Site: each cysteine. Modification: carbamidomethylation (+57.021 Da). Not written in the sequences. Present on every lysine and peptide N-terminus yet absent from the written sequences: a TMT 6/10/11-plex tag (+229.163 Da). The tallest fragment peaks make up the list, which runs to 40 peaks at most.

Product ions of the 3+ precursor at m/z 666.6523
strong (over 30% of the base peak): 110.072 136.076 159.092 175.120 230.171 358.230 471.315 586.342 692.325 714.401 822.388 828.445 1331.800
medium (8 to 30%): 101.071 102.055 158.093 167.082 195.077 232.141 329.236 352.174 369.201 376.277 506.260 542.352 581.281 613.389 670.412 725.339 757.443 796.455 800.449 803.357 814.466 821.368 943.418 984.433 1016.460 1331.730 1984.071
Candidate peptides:
* QIDQNWYEGEHHGR [99%]
Chemical formula: C84[13C]4H125N26[15N]O27
Precursor mass error: +0.4 ppm
Explained intensity: 69%
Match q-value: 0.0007
Organism: Homo sapiens
Residues the ladder does not order: G9-E10
Fragment matches:
y1 175.120
y2 232.141
y3 369.201
y4 506.260
y6 692.325
y7 821.368
y8 984.433
b1 358.230
b2 471.315
b3 586.342
b4 714.401
b5 828.445
y1-NH3 158.093
y3-NH3 352.174
y7-H2O 803.357
a5 800.449
imm Q 101.071
imm E 102.055
imm H 110.072
imm Y 136.076
imm W 159.092
whole tag 230.171

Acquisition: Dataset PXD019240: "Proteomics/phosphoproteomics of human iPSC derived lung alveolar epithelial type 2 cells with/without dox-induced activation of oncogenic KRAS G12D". Sample origin: Homo sapiens. Sample conditions: strain: iPSC line with NKX2-1 GFP and SFTPC tdTomato reporters; material: iPSC-derived alveolar epithelial type 2 cells; genotype: doxycycline-inducible KRAS G12D in AAVS1; extract: whole proteome; tmt mix: doxycycline vs vehicle. Proteolysis was carried out with trypsin. Spectra were acquired on Q Exactive HF-X. Where isotope peaks gave a fragment's charge, it was converted to its singly charged m/z.